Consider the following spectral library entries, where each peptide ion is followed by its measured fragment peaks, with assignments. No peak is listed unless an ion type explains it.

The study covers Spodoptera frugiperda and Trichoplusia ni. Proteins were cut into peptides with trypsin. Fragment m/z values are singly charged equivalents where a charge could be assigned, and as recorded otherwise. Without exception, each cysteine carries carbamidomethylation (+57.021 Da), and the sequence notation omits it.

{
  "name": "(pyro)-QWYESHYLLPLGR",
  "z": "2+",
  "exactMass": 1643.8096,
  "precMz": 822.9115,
  "ms2": {"136.076": [315, "Imm-Y"],"158.092": [39, "y1-NH3"],"175.119": [91, "y1"],"183.149": [38, "int(LP-CO)"],"197.103": [50, "int(SH-CO)"],"211.145": [24, "int(LP)"],"215.114": [19, "y2-NH3"],"225.098": [62, "int(SH)"],"232.140": [44, "y2"],"265.118": [23, "int(YE-CO)"],"273.135": [19, "int(HY-CO)"],"293.113": [72, "int(YE)"],"298.117": [21, "b2"],"301.130": [45, "int(HY)"],"345.225": [36, "y3"],"362.134": [22, "int(YES-H2O)"],"380.147": [20, "int(YES)"],"388.160": [53, "int(SHY)"],"414.215": [17, "int(HYL)"],"425.253": [137, "y4-NH3"],"433.189": [21, "a3"],"442.277": [989, "y4"],"501.245": [20, "int(SHYL)"],"538.334": [17, "y5-NH3"],"555.362": [411, "y5"],"592.823": [41, "y10^2+"],"668.447": [619, "y6"],"796.305": [155, "b6-H2O"],"813.906": [47, "parent-H2O^2+"],"831.509": [999, "y7"],"968.569": [525, "y8"],"977.371": [361, "b7"],"1055.601": [521, "y9"],"1073.447": [16, "b8-NH3"],"1090.454": [374, "b8"],"1166.631": [23, "y10-H2O"],"1184.646": [259, "y10"],"1203.546": [228, "b9"],"1347.705": [204, "y11"],"1644.812": [954, "parent"]}
}
Assignment confidence: very high, 99%

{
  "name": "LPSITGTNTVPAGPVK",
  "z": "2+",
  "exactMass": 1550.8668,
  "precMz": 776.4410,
  "ms2": {"129.102": [32, "y1-H2O"],"147.113": [45, "y1"],"157.097": [26, "int(PS-CO)"],"167.082": [43, "int(PS-H2O)"],"169.097": [40, "int(PA)"],"183.150": [54, "a2"],"185.092": [139, "int(PS)"],"211.144": [108, "b2"],"254.151": [56, "int(GPV)"],"280.167": [191, "b3-H2O"],"298.176": [231, "b3"],"399.222": [46, "int(PSIT)"],"400.255": [135, "y4"],"422.242": [62, "int(PAGPV)"],"568.344": [999, "y6"],"667.416": [61, "y7"],"710.905": [38, "y15-H2O^2+"],"719.906": [61, "y15^2+"],"882.508": [69, "y9"],"984.541": [52, "b10"],"1040.583": [252, "y11"],"1141.616": [472, "y12"],"1254.701": [73, "y13"],"1341.743": [155, "y14"],"1388.754": [36, "b15-NH3"]}
}
Assignment confidence: very high, 99%

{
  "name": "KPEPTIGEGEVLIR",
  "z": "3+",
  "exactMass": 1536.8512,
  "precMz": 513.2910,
  "ms2": {"143.118": [47, "int(IG-CO)"],"159.077": [105, "int(GE-CO)"],"171.113": [29, "int(IG)"],"175.119": [163, "y1"],"187.072": [238, "int(GE)"],"199.108": [28, "int(PT)"],"226.156": [59, "b2"],"227.103": [28, "int(PE)"],"244.093": [39, "int(GEG)"],"271.177": [39, "y2-NH3"],"286.140": [40, "int(GEV)"],"288.203": [217, "y2"],"337.187": [69, "b3-H2O"],"355.198": [119, "b3"],"384.262": [29, "y3-NH3"],"401.288": [603, "y3"],"425.203": [34, "int(PEPT)"],"500.356": [731, "y4"],"507.292": [25, "parent-H2O^3+"],"525.305": [23, "a5"],"535.288": [240, "b5-H2O"],"538.290": [35, "int(PEPTI)"],"553.299": [579, "b5"],"629.400": [224, "y5"],"638.391": [51, "a6"],"648.373": [75, "b6-H2O"],"666.385": [385, "b6"],"668.406": [72, "y6-H2O"],"686.421": [999, "y6"],"723.406": [419, "b7"],"797.455": [58, "y7-H2O"],"815.463": [204, "y7"],"824.458": [26, "a8"],"834.439": [30, "b8-H2O"],"852.448": [201, "b8"],"872.485": [622, "y8"],"909.469": [208, "b9"],"985.573": [32, "y9"],"1010.517": [32, "a10"],"1020.502": [33, "b10-H2O"],"1038.512": [273, "b10"],"1137.582": [46, "b11"]}
}
Assignment confidence: very high, 99%